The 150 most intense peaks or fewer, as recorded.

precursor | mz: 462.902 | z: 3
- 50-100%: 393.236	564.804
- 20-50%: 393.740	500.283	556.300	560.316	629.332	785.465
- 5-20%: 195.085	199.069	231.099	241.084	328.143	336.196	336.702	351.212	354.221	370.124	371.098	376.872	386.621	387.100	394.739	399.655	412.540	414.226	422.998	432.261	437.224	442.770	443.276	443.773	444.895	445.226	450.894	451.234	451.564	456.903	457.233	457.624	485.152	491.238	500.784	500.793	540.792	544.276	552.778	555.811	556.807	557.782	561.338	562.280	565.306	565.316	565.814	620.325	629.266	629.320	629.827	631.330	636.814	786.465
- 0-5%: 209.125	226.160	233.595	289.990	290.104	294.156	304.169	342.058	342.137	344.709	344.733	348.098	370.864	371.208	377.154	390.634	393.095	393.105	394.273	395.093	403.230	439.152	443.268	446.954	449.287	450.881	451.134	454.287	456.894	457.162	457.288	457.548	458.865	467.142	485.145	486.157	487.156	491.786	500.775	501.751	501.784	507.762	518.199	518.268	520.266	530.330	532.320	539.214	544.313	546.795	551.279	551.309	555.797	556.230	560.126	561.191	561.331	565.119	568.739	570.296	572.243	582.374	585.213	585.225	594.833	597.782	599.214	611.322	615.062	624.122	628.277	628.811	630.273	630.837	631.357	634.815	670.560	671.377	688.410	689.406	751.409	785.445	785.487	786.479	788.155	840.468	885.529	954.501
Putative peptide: EEEDVPKQKER
P(correct): 0.99
Monoisotopic mass: 1385.6787 Da
Bond coverage: 8 of 10
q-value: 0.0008
Source protein: Large ribosomal subunit protein bL12m (Mrpl12, Q9DB15)
Residues: 120-130
Species: Mus musculus
Fragment annotation:
- a2, 231.099
- b2-H2O, 241.084
- y5-NH3++, 336.196
- y5++, 344.709
- b3-H2O, 370.124
- y9+++, 376.872
- y6++, 393.236
- y6++ isotope, 393.740
- y3, 432.261
- y7++, 442.770
- y7++ isotope, 443.268
- y7++ isotope, 443.276
- y7++ 2nd isotope, 443.773
- prec-H2O+++, 456.894
- b4-H2O, 485.152
- b4-H2O isotope, 486.157
- y8++, 500.283
- y8++ isotope, 500.784
- y9-H2O++, 555.797
- y4, 560.316
- y9++, 564.804
- y9++ isotope, 565.306
- b10-H2O++, 597.782
- y10-H2O++, 620.325
- y10++, 629.320
- y10++ isotope, 629.827
- y5, 688.410
- y6, 785.465
- y6 isotope, 786.465

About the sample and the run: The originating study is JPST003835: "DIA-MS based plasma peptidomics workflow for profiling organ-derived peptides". Material from Mus musculus was analysed. Sample conditions: material: liver; extract: endogenous peptide extract. No protease step here; the peptides were measured undigested. What were the spectra measured on? timsTOF HT.